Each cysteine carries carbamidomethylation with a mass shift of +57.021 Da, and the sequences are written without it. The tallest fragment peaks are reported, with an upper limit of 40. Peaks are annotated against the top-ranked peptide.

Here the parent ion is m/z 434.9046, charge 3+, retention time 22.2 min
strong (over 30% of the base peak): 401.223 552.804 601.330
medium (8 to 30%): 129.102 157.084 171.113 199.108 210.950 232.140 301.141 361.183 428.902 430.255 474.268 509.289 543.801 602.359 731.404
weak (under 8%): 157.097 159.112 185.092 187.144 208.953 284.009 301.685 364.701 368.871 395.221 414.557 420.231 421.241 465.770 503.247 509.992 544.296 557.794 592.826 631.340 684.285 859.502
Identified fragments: {"157.097": "int(PS-CO)", "171.113": "a2", "185.092": "int(PS)", "199.108": "b2", "232.140": "y2", "301.685": "y5^2+", "361.183": "y3", "368.871": "y10^3+", "401.223": "y11^3+", "428.902": "parent-H2O^3+", "430.255": "y7^2+", "465.770": "y8^2+", "474.268": "y4", "509.289": "y9^2+", "543.801": "y10-H2O^2+", "544.296": "y10-NH3^2+", "552.804": "y10^2+", "601.330": "y11^2+", "602.359": "y5", "731.404": "y6", "859.502": "y7"}
Putative IDs: {"TPSSAKEKIEGR": 0.99}
PTMs: none
Share of listed intensity explained: 78%
Bond coverage: 10 of 11
Protein match: Condensin-2 complex subunit D3 (NCAPD3, P42695)
Residues: 1437-1448
Order not shown by the fragments: G11-R12

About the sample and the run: The sample material stems from Homo sapiens. Digestion was done with trypsin. Fragmentation was done with HCD.